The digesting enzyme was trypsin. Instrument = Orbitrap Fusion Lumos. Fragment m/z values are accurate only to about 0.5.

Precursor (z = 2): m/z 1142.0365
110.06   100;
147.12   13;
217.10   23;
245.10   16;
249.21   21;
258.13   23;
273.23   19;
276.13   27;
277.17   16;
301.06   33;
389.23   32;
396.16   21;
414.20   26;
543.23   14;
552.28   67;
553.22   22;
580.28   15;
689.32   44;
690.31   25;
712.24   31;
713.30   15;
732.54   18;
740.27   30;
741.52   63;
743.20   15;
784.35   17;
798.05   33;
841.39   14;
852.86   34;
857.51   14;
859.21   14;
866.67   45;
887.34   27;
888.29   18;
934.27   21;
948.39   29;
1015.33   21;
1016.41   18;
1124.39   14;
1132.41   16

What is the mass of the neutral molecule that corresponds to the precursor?
Result 2282.058 Da; calc: (m/z − 1.00728) × 2.

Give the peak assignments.
110.06  H immonium
147.12  y1
217.10  a2
245.10  b2
258.13  y2-H2O
276.13  y2
389.23  y3
552.28  y4
553.22  y4 isotope
689.32  y5
690.31  y5 isotope
712.24  a6
740.27  b6
741.52  b13++
784.35  y6-H2O
798.05  b14++
841.39  y14++
866.67  b15++
887.34  b7
888.29  b7 isotope
1015.33  b8

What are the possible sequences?
IMNDEHFQHGGTNIHYLEK
Conf.: 0.99

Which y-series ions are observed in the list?
y1, y2, y3, y4, y5 and y14.